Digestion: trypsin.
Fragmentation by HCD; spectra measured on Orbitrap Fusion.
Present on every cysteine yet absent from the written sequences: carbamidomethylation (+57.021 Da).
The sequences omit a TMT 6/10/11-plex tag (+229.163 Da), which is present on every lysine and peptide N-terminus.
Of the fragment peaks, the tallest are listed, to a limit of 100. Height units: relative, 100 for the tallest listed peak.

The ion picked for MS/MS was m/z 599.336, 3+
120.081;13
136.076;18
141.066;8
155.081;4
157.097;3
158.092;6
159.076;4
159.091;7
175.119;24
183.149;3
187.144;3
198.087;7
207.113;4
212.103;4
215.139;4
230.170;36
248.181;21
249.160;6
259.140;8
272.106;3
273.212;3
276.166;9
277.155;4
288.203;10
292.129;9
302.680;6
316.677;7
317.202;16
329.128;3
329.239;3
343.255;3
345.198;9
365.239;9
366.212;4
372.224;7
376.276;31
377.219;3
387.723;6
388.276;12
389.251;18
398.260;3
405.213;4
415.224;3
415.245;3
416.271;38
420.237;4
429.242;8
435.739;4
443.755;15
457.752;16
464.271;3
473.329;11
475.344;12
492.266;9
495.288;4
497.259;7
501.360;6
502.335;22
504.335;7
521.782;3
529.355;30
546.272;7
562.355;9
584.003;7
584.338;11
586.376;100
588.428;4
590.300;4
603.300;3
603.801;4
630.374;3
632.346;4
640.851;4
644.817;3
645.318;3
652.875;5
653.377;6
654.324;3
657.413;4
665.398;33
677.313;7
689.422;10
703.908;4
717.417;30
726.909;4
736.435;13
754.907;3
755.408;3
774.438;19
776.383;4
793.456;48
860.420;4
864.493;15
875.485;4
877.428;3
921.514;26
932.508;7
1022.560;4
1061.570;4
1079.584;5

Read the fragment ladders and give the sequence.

The neutral mass of the precursor (m/z 599.336, 3+) is 1794.986 Da.

y-ion series, C-terminus onward, starting at 19.018 (water plus a proton):
y1 175.119: +156.101 = R
y2 276.166: +101.047 = T
y3 389.251: +113.085 = L/I
y4 502.335: +113.084 = L/I
y5 665.398: +163.063 = Y
y6 736.435: +71.037 = A
y7 793.456: +57.021 = G
y8 864.493: +71.037 = A
y9 921.514: +57.021 = G
y10 1022.560: +101.046 = T
y11 1079.584: +57.024 = G
What remains between the final y ion and the whole peptide (MH+)? 716.41 = a gap (residues unknown)

Stepping through the b ions from the N-terminus, beginning from a proton (1.007):
b1 317.202: +316.195 = S with the terminal +229.16
b2 416.271: +99.069 = V
b3 529.355: +113.084 = L/I
b4 586.376: +57.021 = G
b5 717.417: +131.041 = M
b6 774.438: +57.021 = G
b7 875.485: +101.047 = T
b8 932.508: +57.023 = G

Result: SVIGMGTGAGAYILTR, 1794.986 Da (calculated). Note that the steps do not separate L from I.

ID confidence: 0.99
What each peak is: 136.076: immonium Y, 141.066: internal GT-H2O, 158.092: y1-NH3+, 159.076: internal GT, 175.119: y1+, 187.144: internal LT-CO, 215.139: internal LT, 230.170: intact tag, 249.160: internal YI-CO, 259.140: y2-NH3+, 276.166: y2+, 277.155: internal YI, 292.129: internal GAY, 317.202: b1+, 372.224: y3-NH3+, 388.276: a2+, 389.251: y3+, 398.260: b2-H2O+, 405.213: internal GAYI, 416.271: b2+, 501.360: a3+, 502.335: y4+, 529.355: b3+, 586.376: b4+, 665.398: y5+, 689.422: a5+, 717.417: b5+, 736.435: y6+, 774.438: b6+, 793.456: y7+, 864.493: y8+, 875.485: b7+, 921.514: y9+, 932.508: b8+, 1022.560: y10+, 1061.570: y11-H2O+, 1079.584: y11+